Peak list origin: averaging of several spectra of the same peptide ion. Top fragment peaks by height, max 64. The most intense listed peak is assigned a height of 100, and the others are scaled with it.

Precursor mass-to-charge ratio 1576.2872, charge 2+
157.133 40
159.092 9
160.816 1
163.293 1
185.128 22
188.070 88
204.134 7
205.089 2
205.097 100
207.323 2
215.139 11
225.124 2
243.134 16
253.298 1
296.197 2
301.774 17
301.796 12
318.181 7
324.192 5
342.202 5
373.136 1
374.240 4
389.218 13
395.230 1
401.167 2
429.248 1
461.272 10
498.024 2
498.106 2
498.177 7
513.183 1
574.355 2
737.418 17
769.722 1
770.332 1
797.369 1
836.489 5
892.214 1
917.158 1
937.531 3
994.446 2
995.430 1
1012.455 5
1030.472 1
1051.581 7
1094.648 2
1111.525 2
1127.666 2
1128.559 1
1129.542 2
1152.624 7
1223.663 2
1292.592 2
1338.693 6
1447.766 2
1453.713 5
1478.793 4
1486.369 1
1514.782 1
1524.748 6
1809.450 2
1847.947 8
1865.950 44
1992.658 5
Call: T[Phospho]EEVRPLQPRELVADDATNTVYISGIGK, probability 99%
Intensity explained: 27%
Source protein: Uncharacterized protein YncE (yncE, P76116)
Species: Escherichia coli
Order not shown by the fragments: T1-R10, E11-V13, G25-I26, G27-K28
Peaks accounted for: 1865.950 (y18), 737.418 (y7), 461.272 (y5), 1847.947 (y18-H2O), 204.134 (y2), 1051.581 (y10), 1152.624 (y11), 1524.748 (y15), 1338.693 (y13), 1453.713 (y14), 342.202 (int(ELV)), 836.489 (y8), 324.192 (int(ELV-H2O)), 374.240 (y4), 937.531 (y9), 574.355 (y6), 1223.663 (y12), 401.167 (int(VADD)), 373.136 (int(ADDA))

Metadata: Source species: Escherichia coli. Tandem mass spectra were obtained by HCD.